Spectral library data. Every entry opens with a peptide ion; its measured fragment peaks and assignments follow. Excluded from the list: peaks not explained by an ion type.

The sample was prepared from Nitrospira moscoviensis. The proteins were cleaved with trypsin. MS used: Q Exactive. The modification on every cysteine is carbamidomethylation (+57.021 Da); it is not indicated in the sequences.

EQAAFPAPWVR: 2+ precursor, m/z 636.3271
101.071/7% imm Q
102.055/13% a1
112.087/3% imm R-NH3
120.080/30% imm F
141.102/5% internal PA-CO
143.081/3% internal AA
159.092/3% imm W
169.097/6% internal PA
175.118/27% y1
200.102/3% internal QA
240.096/46% b2-H2O
241.080/7% b2-NH3
245.128/4% internal FP
258.107/18% b2
284.138/7% internal PW
311.133/85% b3-H2O
329.143/13% b3
363.206/5% y6++
382.170/19% b4-H2O
540.290/9% y4-NH3
557.315/16% y4
628.349/6% y5
708.375/5% y6-NH3
725.405/100% y6
855.450/3% y7-NH3
872.473/25% y7
943.509/17% y8
1014.544/23% y9
Confidence in the match: 99%